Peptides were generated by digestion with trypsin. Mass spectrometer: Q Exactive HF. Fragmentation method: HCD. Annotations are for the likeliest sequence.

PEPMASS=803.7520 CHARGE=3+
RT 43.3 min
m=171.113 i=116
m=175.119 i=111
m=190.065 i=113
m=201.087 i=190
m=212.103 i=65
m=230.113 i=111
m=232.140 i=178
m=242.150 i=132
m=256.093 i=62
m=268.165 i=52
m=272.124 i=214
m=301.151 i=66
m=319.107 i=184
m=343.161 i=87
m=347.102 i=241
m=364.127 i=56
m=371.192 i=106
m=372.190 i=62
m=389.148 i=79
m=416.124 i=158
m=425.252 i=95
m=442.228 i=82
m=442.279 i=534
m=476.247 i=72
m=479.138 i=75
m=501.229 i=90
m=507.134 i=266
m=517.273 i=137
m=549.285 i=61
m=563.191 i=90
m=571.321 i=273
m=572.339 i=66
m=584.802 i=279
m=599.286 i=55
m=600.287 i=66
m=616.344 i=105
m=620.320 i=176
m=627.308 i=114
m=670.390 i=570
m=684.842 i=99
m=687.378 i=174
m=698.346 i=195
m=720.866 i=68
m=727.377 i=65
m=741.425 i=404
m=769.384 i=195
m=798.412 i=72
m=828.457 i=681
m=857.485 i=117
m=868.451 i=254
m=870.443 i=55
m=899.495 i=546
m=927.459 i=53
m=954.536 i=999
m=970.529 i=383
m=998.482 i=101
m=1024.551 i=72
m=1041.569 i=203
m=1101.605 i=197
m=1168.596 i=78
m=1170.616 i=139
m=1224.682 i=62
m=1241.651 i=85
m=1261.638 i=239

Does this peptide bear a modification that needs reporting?
The answer is no.

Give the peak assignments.
171.113	b2
175.119	y1
201.087	internal-AE
212.103	internal-TQ-H2O
230.113	internal-TQ
242.150	b3
268.165	internal-PVA
272.124	internal-AEA
301.151	internal-TQA
343.161	internal-AAEA
371.192	b4
372.190	internal-TQAA
425.252	y4-NH3
442.228	b5
442.279	y4
571.321	y5
627.308	b7
670.390	y6
698.346	b8
741.425	y7
769.384	b9
828.457	y8
868.451	b10
899.495	y9
970.529	y10
1024.551	y11-NH3
1041.569	y11
1168.596	b13
1170.616	y12
1241.651	y13

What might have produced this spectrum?
AVAEAGQAAVTQAAEAAASAVEPVAR
Est. probability: 0.99

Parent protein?
Smoothelin (A0A8D0LSN2), residues 28 to 53; number of other genes with the same peptide: 4.

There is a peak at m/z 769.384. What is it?
The annotation at m/z 769.384 is b9, which stands for the first 9 residues (AVAEAGQAA), charge 1+.

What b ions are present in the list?
b2, b3, b4, b5, b7, b8, b9, b10 and b13.

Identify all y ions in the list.
y1, y4, y5, y6, y7, y8, y9, y10, y11, y12 and y13.